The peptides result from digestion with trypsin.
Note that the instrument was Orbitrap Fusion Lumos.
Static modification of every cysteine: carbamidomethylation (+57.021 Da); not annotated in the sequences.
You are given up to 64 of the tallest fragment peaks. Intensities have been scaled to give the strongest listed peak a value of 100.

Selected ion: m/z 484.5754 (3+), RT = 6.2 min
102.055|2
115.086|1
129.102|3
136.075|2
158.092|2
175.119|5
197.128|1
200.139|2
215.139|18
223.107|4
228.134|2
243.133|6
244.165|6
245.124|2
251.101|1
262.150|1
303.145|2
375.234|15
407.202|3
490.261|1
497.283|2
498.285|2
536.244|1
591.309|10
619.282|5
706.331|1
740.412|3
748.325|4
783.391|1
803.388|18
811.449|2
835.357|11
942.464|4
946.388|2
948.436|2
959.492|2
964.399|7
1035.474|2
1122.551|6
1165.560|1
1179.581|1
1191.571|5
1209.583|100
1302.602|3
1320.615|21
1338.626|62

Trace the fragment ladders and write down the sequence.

The precursor m/z of 484.5754 at charge 3+ translates to a neutral mass of 1450.704 Da.

y ladder, starting at 19.018 for water plus a proton, read from the C-terminus:
y1 175.119: +156.101 = R
y2 262.150: +87.031 = S
y3 375.234: +113.084 = L/I
y4 490.261: +115.027 = D
y5 591.309: +101.048 = T
y6 706.331: +115.022 = D
y7 803.388: +97.057 = P
y8 959.492: +156.104 = R
y9 1122.551: +163.059 = Y
y10 1209.583: +87.032 = S
y11 1338.626: +129.043 = E
MH+ - last y ion: 113.09 = L/I

LESYRPDTDLSR, calculated mass 1450.705 Da, is the peptide that was matched. The ladders do not distinguish L from I.

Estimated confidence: 99%
Interpreted peaks:
175.119,y1 +R
262.150,y2 +S
375.234,y3 +L
490.261,y4 +D
591.309,y5 +T
706.331,y6 +D
803.388,y7 +P
959.492,y8 +R
1122.551,y9 +Y
1209.583,y10 +S
1338.626,y11 +E
243.133,b2 +LE
158.092,y1-NH3
245.124,y2-NH3
942.464,y8-NH3
1191.571,y10-H2O
1320.615,y11-H2O
215.139,a2
223.107,internal-SY-CO
251.101,internal-SY
407.202,internal-SYR
536.244,internal-ESYR
102.055,Imm-E
136.075,Imm-Y